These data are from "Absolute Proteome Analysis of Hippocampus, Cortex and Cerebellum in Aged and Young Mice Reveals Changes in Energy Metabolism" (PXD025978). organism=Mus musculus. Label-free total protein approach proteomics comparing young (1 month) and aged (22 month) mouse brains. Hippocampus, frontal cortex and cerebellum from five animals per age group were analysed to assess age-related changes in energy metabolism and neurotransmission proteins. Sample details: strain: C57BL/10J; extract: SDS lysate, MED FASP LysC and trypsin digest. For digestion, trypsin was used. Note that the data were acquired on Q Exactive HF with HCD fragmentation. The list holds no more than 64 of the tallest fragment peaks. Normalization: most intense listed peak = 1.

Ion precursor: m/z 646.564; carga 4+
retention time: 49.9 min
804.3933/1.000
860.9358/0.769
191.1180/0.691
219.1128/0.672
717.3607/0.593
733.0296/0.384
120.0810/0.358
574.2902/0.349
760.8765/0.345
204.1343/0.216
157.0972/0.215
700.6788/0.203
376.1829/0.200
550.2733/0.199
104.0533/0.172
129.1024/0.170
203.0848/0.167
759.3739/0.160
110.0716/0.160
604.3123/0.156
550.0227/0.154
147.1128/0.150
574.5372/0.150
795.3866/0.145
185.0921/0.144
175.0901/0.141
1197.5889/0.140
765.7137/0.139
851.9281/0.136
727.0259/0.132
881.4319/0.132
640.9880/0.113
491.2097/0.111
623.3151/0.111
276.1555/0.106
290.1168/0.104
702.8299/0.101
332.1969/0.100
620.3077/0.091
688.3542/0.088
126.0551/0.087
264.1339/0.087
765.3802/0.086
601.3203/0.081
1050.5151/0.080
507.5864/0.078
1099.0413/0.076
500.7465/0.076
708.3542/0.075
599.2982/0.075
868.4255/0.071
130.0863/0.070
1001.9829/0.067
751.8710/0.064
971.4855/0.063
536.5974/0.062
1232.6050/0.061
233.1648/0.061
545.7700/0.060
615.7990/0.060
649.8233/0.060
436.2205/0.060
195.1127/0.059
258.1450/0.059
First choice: MASPPPSGPPSAAHTPFHQSPVEEK [99%]
Calculated mass: 2582.2224 Da | Bonds covered: 14 of 24 | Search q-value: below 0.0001 | Neutral mass: 2582.227 Da | Order taken from the database: M1-A2, S7-G8, P10-H14, P16-Q19, P21-V22
Fragment assignments:
147.1128 → y1
276.1555 → y2
601.3203 → y5
688.3542 → y6
1197.5889 → y10
599.2982 → y10(2+)
649.8233 → y11(2+)
881.4319 → y16(2+)
620.3077 → y17(3+)
1001.9829 → y19(2+)
1050.5151 → y20(2+)
700.6788 → y20(3+)
1099.0413 → y21(2+)
733.0296 → y21(3+)
765.3802 → y22(3+)
574.2902 → y22(4+)
203.0848 → b2
290.1168 → b3
727.0259 → b22(3+)
129.1024 → y1-18
130.0863 → y1-17
258.1450 → y2-18
175.0901 → a2
436.2205 → internal PPPSG
104.0533 → M immonium
110.0716 → H immonium
120.0810 → F immonium
574.5372 → y22(4+) 13C
765.7137 → y22(3+) 13C